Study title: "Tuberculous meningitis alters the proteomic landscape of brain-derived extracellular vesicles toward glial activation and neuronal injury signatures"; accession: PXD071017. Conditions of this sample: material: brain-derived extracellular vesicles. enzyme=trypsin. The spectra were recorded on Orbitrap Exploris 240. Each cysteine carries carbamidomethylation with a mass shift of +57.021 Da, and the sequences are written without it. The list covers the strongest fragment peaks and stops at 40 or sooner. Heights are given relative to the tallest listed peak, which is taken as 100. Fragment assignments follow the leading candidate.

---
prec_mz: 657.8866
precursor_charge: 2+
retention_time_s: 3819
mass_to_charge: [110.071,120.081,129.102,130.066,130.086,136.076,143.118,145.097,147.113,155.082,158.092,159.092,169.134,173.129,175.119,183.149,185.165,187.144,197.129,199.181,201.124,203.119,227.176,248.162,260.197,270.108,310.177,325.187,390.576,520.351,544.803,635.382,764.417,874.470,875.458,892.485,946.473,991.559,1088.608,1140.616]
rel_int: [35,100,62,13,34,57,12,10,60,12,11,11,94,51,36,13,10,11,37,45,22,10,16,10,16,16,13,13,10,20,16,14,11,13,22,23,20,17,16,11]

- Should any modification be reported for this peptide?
  Yes. Modification entry: deamidation on N7.

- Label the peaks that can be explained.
  y1 +K = 147.113, y2 +L = 260.197, y4 +FL = 520.351, y5 +N[+0.9840] = 635.382, y6 +E = 764.417, y7 +Q = 892.485, y8 +V = 991.559, y9 +P = 1088.608, y9^2 = 544.803, b2 +LL = 227.176, y1-18 = 129.102, y1-17 = 130.086, y7-18 = 874.470, y7-17 = 875.458, a2 = 199.181, int. PV-28 = 169.134, int. PV = 197.129, int. PVQ = 325.187, immonium F = 120.081

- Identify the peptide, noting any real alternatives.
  {"LLPVQEN[+0.9840]FLLK": 0.99}